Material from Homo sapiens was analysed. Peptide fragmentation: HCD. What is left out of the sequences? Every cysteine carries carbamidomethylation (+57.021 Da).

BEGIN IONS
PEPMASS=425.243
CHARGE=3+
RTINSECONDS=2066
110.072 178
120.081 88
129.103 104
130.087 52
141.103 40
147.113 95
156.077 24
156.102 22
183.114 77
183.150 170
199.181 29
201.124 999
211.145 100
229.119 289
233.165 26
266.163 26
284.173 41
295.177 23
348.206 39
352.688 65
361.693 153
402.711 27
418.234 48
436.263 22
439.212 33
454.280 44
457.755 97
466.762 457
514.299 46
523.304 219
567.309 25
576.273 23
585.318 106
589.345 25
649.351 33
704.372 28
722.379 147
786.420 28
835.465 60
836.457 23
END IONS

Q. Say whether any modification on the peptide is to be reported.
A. No, none.

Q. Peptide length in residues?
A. Peptide length = 11 residues.

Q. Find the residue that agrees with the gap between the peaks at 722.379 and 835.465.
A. Delta = 113.086; match: leucine or isoleucine (L/I) (residue mass 113.084).

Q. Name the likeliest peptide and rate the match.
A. DLLPLHMGLHK
Certainty: firm

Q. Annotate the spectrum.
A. 110.07 -> Imm-H; 129.10 -> y1-H2O; 130.09 -> y1-NH3; 147.11 -> y1; 183.15 -> int. LP-CO; 201.12 -> a2; 211.15 -> int. LP; 229.12 -> b2; 266.16 -> y2-H2O; 284.17 -> y2; 348.21 -> int. PLH; 361.69 -> y6++; 418.23 -> y7++; 439.21 -> int. LHMG; 454.28 -> y4; 466.76 -> y8++; 523.30 -> y9++; 585.32 -> y5; 649.35 -> int. PLHMGL; 722.38 -> y6; 835.47 -> y7

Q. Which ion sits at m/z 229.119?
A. m/z 229.119: b2, the first 2 residues (DL), charge 1+.

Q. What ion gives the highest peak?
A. The peak at m/z 201.124 is a2: the first 2 residues (DL), charge 1+, minus CO.

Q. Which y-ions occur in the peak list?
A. y1, y2, y4, y5, y6, y7, y8 and y9.

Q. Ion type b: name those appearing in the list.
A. b2.